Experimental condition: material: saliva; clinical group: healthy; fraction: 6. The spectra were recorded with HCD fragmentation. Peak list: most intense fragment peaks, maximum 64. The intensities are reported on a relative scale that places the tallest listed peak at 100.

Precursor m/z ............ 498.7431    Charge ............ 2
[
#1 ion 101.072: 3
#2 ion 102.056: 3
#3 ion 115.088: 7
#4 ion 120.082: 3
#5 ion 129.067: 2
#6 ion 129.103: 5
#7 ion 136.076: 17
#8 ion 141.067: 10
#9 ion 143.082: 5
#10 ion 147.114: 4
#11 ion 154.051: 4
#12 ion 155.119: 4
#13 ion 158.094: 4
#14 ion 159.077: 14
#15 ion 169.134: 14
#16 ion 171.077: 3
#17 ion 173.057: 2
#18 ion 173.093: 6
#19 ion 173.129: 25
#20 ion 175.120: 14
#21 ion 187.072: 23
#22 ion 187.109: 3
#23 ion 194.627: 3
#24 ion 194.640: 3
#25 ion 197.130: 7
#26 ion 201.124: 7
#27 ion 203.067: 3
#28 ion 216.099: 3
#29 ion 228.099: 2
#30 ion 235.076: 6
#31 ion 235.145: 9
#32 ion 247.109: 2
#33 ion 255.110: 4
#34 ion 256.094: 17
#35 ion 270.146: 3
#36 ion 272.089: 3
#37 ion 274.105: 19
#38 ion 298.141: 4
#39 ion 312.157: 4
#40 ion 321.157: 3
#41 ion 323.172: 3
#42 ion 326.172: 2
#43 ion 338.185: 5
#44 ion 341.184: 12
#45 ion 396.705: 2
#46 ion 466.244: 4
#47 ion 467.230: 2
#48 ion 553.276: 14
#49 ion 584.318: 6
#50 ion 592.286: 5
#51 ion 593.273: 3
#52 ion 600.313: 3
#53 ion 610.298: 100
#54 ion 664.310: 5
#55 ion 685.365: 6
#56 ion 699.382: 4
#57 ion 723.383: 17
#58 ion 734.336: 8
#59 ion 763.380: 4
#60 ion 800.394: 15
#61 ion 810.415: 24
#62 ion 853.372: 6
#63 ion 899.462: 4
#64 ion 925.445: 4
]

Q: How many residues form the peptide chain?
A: 9 amino acid residues.

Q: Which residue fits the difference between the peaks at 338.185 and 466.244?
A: The observed gap, 128.059, agrees with the residue mass of glutamine (Q), 128.059.

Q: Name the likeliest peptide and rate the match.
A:
#1 ADSLGSQYR	very high, 99%

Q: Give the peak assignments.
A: Imm-Q = 101.072, Imm-Y = 136.076, y1-NH3 = 158.094, a2 = 159.077, SL-CO internal = 173.129, y1 = 175.120, b2 = 187.072, SL internal = 201.124, DS internal = 203.067, SQ internal = 216.099, b3-H2O = 256.094, b3 = 274.105, y2-NH3 = 321.157, y2 = 338.185, y7-H2O++ = 396.705, y3 = 466.244, y4 = 553.276, y5-H2O = 592.286, y5-NH3 = 593.273, y5 = 610.298, y6 = 723.383, y7 = 810.415, y8 = 925.445

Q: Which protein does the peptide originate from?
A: Periplakin (PPL, O60437), residues 463 to 471.

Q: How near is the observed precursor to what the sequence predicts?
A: +4.4 ppm, based on a calculated m/z of 498.7409.

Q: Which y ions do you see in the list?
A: y1, y2, y3, y4, y5, y6, y7 and y8.

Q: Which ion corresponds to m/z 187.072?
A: For m/z 187.072, the assignment is b2: the first 2 residues (AD), charge 1+.